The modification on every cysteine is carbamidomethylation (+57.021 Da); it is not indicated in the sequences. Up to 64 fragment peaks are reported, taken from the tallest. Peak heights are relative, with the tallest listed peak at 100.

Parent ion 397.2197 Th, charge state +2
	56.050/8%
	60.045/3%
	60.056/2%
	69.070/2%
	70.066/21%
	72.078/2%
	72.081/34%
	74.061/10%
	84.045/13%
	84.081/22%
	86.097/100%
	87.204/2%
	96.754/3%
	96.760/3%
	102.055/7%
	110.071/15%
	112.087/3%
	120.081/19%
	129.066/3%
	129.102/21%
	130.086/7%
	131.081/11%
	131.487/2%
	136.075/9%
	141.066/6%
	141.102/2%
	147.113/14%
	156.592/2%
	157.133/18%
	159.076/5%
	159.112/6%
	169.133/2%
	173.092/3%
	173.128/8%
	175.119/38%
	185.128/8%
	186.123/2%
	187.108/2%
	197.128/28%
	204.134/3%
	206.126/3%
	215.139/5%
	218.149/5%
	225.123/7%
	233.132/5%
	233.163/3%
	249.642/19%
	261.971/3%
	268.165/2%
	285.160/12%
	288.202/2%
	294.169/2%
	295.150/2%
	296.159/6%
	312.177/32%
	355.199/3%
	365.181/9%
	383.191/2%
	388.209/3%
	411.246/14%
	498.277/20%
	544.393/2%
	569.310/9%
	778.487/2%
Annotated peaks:
175.119,y1 +R
312.177,y2 +H
411.246,y3 +V
498.277,y4 +S
249.642,y4^2
569.310,y5 +A
285.160,y5^2
225.123,b2 +[Gln->pyro-Glu]-QL
296.159,b3 +A
383.191,b4 +S
294.169,y2-H2O
295.150,y2-NH3
365.181,b4-H2O
84.045,a1
197.128,a2
268.165,a3
355.199,a4
388.209,precursor-H2O^2
131.081,internal AS-CO
141.066,internal AS-H2O
157.133,internal LA-CO
159.076,internal AS
159.112,internal SV-CO
185.128,internal LA
187.108,internal SV
60.045,Imm-S
72.081,Imm-V
86.097,Imm-L/I
110.071,Imm-H
112.087,Imm-R-NH3
ID: [Gln->pyro-Glu]-QLASVHR (99%)
Modified residues: cyclisation to pyroglutamate on the N-terminus
Chemical formula: C34H56N12O10
Protein: Ribosomal protein L15 (TRIADDRAFT_63178, B3RL34)
Position in protein: 32-38

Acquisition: The specimen is from Trichoplax sp. H2. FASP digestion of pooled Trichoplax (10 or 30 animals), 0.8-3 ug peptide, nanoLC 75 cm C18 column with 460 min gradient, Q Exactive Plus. Proteins were cut into peptides with trypsin. Acquired with HCD fragmentation.